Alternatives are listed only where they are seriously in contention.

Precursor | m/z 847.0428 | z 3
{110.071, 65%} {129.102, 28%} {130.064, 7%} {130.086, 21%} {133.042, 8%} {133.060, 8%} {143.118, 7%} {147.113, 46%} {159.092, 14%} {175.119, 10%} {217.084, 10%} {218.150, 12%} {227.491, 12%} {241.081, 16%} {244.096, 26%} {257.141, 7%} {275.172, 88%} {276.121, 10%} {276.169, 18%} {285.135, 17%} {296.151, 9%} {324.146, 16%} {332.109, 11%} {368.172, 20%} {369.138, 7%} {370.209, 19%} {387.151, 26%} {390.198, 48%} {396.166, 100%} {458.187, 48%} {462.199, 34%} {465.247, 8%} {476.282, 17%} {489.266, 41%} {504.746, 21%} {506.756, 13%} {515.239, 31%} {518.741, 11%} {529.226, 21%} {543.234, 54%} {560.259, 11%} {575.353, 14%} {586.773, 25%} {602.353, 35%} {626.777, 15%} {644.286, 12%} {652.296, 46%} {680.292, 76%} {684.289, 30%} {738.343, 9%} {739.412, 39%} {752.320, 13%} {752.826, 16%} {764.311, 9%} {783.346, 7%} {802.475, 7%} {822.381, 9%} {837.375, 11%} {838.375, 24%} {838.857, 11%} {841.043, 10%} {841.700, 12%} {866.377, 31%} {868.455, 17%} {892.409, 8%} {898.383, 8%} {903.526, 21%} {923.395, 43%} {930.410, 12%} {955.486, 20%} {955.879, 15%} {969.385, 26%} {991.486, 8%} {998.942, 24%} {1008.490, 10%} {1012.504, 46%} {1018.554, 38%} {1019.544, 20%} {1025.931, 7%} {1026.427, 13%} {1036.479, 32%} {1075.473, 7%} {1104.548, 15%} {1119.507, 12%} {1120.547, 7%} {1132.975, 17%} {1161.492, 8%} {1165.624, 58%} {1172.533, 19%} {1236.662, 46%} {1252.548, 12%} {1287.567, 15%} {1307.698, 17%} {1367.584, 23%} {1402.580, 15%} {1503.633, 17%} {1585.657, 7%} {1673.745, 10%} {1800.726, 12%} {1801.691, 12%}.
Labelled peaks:
110.07,imm H
129.10,y_1-H2O+
130.09,y_1-NH3+
133.04,imm C(cam)
147.11,y_1+
159.09,imm W
217.08,internal TD
218.15,y_2+
257.14,internal FH-CO
275.17,y_3+
285.14,internal FH
296.15,internal HW-CO
324.15,internal HW
332.11,internal TDD
368.17,a_3+
370.21,y_7++
390.20,y_4+
396.17,b_3+
462.20,b_7++
465.25,internal HLVD
489.27,y_5+
506.76,y_10++
515.24,a_4+
518.74,b_8++
543.23,b_4+
560.26,b_9-H2O++
586.77,y_11++
602.35,y_6+
626.78,b_10++
644.29,y_12++
652.30,a_5+
680.29,b_5+
684.29,b_11++
739.41,y_7+
752.32,y_14++
752.83,y_14++ isotope
764.31,b_12++
837.38,y_16++
838.38,a_6+
841.04,precursor-H2O+++
866.38,b_6+
868.46,y_8+
923.40,b_7+
930.41,y_17++
955.49,y_9+
969.39,b_16++
998.94,y_18++
1008.49,a_8+
1012.50,y_10+
1025.93,b_17++
1026.43,b_17++ isotope
1036.48,b_8+
1075.47,b_18++
1119.51,b_9-H2O+
1132.98,b_19++
1161.49,b_20++
1172.53,y_11+
1252.55,b_10+
1287.57,y_12+
1367.58,b_11+
1402.58,y_13+
1503.63,y_14+
1673.75,y_16+
1800.73,b_15+
Candidate: (-17.03)-QFHFHWGITDDC(+57.02)GSEHLVDGAK - high, 99%
Modified residues: cyclisation to pyroglutamate on the N-terminus and carbamidomethylation on C12
Formula: C113H155N31O35S
Cleavages seen: 19 of 21
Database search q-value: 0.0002
Neutral mass: 2538.107 Da
Stretches of unproven order: Q1-H3

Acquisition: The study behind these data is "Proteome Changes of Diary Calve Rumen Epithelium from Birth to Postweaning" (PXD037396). Origin (species): Bos taurus. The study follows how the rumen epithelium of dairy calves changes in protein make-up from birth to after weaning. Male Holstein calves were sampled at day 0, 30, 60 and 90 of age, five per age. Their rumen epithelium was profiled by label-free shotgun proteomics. The sample: strain: Holstein; material: rumen epithelium. Protease: trypsin. The fragmentation method was HCD, and the measurements were made on Q Exactive HF.